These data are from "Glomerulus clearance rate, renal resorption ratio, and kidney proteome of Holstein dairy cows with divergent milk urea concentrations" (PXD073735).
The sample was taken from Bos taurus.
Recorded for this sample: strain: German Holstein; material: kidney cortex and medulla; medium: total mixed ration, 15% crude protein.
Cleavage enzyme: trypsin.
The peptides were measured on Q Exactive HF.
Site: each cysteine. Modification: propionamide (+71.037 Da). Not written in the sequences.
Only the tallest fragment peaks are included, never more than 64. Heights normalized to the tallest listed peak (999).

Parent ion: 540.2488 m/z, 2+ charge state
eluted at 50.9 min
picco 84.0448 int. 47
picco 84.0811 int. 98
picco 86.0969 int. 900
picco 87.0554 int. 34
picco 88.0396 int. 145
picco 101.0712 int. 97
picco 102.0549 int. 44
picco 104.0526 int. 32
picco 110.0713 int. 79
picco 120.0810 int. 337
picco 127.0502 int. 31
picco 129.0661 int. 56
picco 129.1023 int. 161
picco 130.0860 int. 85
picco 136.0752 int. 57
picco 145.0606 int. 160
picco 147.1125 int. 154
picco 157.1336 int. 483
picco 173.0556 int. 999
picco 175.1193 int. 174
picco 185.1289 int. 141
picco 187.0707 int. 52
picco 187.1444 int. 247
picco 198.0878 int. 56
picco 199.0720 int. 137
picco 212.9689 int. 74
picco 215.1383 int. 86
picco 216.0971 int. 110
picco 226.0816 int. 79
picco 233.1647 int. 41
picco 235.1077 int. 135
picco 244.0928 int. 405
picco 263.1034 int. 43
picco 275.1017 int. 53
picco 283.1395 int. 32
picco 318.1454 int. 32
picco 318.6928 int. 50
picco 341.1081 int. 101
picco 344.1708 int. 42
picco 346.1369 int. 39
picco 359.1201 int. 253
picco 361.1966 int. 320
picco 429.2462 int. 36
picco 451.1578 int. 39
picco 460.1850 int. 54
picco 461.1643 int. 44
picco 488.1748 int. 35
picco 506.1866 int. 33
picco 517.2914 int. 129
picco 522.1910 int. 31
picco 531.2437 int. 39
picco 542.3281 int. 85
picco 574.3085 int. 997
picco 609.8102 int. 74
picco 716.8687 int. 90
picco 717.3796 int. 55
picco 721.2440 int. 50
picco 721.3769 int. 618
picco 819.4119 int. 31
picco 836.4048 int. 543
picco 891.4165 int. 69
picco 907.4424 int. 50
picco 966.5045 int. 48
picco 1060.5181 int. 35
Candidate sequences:
  DGADFGK[Formyl]WR (0.90)
Chemical formula: C48H66N14O15 | Theoretical neutral mass: 1078.4832 Da | Mass error: -0.1 ppm | Explained intensity: 60% | Protein: Fructose-bisphosphate aldolase B (ALDOB, Q3T0S5)
Assignments: 88.0396: a1, 101.0712: int GA-CO, 120.0810: Imm-F, 129.0661: int GA, 145.0606: a2, 173.0556: b2, 175.1193: y1, 187.0707: int AD, 216.0971: a3, 226.0816: b3-H2O, 235.1077: int DF-CO, 244.0928: b3, 263.1034: int DF, 341.1081: b4-H2O, 344.1708: y2-NH3, 359.1201: b4, 361.1966: y2, 488.1748: b5-H2O, 506.1866: b5, 517.2914: y3, 531.2437: precursor-H2O++, 574.3085: y4, 721.3769: y5, 836.4048: y6, 907.4424: y7